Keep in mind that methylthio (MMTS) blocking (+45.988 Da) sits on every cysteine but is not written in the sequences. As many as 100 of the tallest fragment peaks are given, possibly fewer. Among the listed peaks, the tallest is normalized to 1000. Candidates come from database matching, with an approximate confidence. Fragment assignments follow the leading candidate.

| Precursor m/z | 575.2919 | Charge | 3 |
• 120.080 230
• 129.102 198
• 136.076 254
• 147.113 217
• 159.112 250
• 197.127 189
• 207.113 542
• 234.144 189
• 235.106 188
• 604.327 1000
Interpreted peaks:
120.080: Imm-F
129.102: y1-H2O
147.113: y1
207.113: a2
234.144: y2
235.106: b2
604.327: y6
Putative peptide: SFLQGWSNSLAGELSK
ID confidence: fairly confident, 90%
PTMs: none
Formula: C77H118N20O25
Precursor mass error: -2.2 ppm
Explained intensity: 79%
Cleavages seen: 4 of 15
Protein match: Very-long-chain 3-oxoacyl-CoA reductase (IFA38, P38286)
Taxon: Saccharomyces cerevisiae

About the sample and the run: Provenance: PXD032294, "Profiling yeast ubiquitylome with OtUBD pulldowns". The sample analysed here came from Saccharomyces cerevisiae. Conditions of this sample: material: whole cell lysate, affinity pulldown eluate; medium: YPD; time: mid-exponential phase. Peptides were generated by digestion with trypsin. Spectra were acquired on Q Exactive.